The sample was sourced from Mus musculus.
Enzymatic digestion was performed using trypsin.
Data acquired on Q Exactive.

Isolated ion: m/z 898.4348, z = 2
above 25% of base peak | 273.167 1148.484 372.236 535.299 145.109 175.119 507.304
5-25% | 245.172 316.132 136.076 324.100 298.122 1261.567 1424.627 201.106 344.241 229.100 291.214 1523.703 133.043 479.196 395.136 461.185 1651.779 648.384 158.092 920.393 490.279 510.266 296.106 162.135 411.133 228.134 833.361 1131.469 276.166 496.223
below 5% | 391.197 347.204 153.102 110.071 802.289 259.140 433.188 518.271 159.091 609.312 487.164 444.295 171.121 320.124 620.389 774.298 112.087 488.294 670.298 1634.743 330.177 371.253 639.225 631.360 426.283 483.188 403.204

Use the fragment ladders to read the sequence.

The precursor ion (m/z 898.4348, charge 2+) has a neutral mass of 1794.855 Da.

Reading from the C-terminal end, the y series starts at water plus a proton (19.018):
y1 175.119: +156.101 = R
y2 276.166: +101.047 = T
y3 347.204: +71.038 = A
y4 510.266: +163.062 = Y
y5 670.298: +160.032 = C(+57.02)
y6 833.361: +163.063 = Y
y7 920.393: +87.032 = S
y9 1148.484: +228.091 = a mass that would fit M + P, or N + N
y10 1261.567: +113.083 = L/I
y11 1424.627: +163.060 = Y
y12 1523.703: +99.076 = V
Taking the last y ion from MH+ leaves 272.16 = Q with the terminal +144.10

Starting from a proton (1.007), the b series reads from the N-terminus:
b1 273.167: +272.160 = Q with the terminal +144.10
b2 372.236: +99.069 = V
b3 535.299: +163.063 = Y
b4 648.384: +113.085 = L/I

Partial sequence: [iTRAQ4plex]-QVYL{228.091}SYC[Carbamidomethyl]YATR. Mass does not tell L from I, so L stands for either.

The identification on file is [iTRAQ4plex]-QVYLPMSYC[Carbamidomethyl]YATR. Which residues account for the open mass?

PM weighs 228.093, for the gap of 228.091.
The whole peptide comes to 1794.855 Da, against 1794.855 measured.

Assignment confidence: confident, 99%
Marked peaks: immonium R-NH3 at 112.087 | immonium C(cam) at 133.043 | immonium Y at 136.076 | whole tag at 145.109 | y_1-NH3 at 158.092 | y_1 at 175.119 | int. PM-CO at 201.106 | int. PM at 229.100 | a_1 at 245.172 | y_2-NH3 at 259.140 | b_1 at 273.167 | y_2 at 276.166 | int. YC[Carbamidomethyl]-CO at 296.106 | int. PMS-H2O at 298.122 | int. PMS at 316.132 | int. YC[Carbamidomethyl] at 324.100 | y_3-NH3 at 330.177 | a_2 at 344.241 | y_3 at 347.204 | b_2 at 372.236 | int. C[Carbamidomethyl]YA at 395.136 | int. SYC[Carbamidomethyl] at 411.133 | int. PMSY at 479.196 | int. YC[Carbamidomethyl]Y at 487.164 | a_3 at 507.304 | y_4 at 510.266 | b_3-NH3 at 518.271 | b_3 at 535.299 | a_4 at 620.389 | b_4-NH3 at 631.360 | int. PMSYC[Carbamidomethyl] at 639.225 | b_4 at 648.384 | y_5 at 670.298 | int. PMSYC[Carbamidomethyl]Y at 802.289 | y_6 at 833.361 | y_7 at 920.393 | y_9-NH3 at 1131.469 | y_9 at 1148.484 | y_10 at 1261.567 | y_11 at 1424.627 | y_12 at 1523.703